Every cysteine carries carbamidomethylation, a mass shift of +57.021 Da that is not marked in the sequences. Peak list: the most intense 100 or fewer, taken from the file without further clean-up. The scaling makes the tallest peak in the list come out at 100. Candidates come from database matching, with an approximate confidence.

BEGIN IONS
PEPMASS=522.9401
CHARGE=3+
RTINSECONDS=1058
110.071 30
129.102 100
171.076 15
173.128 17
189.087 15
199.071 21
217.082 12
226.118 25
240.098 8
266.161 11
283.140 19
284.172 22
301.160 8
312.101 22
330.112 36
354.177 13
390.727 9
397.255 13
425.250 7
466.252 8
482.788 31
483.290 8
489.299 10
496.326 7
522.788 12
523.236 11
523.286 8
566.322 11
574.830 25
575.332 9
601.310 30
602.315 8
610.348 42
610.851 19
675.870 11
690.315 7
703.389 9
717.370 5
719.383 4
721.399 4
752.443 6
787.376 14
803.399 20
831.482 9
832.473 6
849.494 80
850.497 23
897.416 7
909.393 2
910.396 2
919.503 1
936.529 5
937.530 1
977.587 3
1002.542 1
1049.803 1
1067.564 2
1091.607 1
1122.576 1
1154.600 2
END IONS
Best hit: ESMAGNKPANAVLHK - 0.99
Bonds covered: 10 of 14
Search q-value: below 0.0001
From protein: Chromodomain-helicase-DNA-binding protein 4 (CHD4, Q14839)
Taxon: Homo sapiens
Measured neutral mass: 1565.798 Da
Peak labels:
284.172 → y2
397.255 → y3
496.326 → y4
752.443 → y7
849.494 → y8
425.250 → y8(2+)
977.587 → y9
489.299 → y9(2+)
574.830 → y11(2+)
610.348 → y12(2+)
675.870 → y13(2+)
719.383 → y14(2+)
217.082 → b2
129.102 → y1-18
266.161 → y2-18
832.473 → y8-17
566.322 → y11-17(2+)
199.071 → b2-18
330.112 → b3-18
189.087 → a2
283.140 → int PAN
354.177 → int PANA
110.071 → imm H
575.332 → y11(2+) iso1
610.851 → y12(2+) iso1
850.497 → y8 iso1

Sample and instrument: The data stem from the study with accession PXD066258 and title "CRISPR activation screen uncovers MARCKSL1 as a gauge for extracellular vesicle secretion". Sampled organism(s): Homo sapiens. Digested with trypsin. How were the ions fragmented? By HCD.